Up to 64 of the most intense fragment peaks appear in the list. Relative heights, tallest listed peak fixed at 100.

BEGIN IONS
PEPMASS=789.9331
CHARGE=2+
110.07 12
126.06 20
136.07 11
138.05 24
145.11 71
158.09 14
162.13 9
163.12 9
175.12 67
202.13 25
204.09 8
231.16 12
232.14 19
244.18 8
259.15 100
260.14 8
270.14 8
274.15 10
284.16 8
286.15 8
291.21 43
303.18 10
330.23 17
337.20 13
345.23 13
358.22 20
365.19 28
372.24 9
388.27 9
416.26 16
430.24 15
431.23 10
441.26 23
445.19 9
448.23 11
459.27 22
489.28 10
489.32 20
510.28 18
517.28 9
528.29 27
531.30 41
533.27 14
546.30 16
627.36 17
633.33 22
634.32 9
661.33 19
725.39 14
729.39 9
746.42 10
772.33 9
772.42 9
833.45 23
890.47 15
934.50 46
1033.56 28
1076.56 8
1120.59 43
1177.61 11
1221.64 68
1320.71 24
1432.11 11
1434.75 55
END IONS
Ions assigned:
259.15,b1
145.11,intact tag
1221.64,y11
175.12,y1
934.50,y8
1120.59,y10
365.19,y6-NH3²⁺
1033.56,y9
528.29,b4-H2O
1320.71,y12
833.45,b7
441.26,b3-H2O
633.33,y5
459.27,b3
358.22,b2
330.23,a2
627.36,b5-H2O
546.30,b4
158.09,y1-NH3
231.16,a1
746.42,b6
431.23,y3
303.18,y2
729.39,b6-NH3
286.15,y2-NH3
Putative peptide: (itraq4)-NVTSVTSLTTQQR (confidence 99%)
Mods: an iTRAQ 4-plex tag on the N-terminus | Molecular formula: C62[13C]3H115N20[15N]O24 | Monoisotopic mass: 1577.8495 Da | Error: +1.4 ppm | Matched intensity: 56% | Bond coverage: 11 of 12 | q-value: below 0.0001 | Protein match: Myb-binding protein 1A (Mybbp1a, Q7TPV4) | Position in protein: 556-568 | Organism: Mus musculus | Order taken from the database: none

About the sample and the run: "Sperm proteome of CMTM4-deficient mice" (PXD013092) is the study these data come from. The sample under study is from Mus musculus. Sample details: material: sperm; itraq mix: Cmtm4 knockout and wild type. Digestion protease: trypsin. Spectra were acquired on Q Exactive.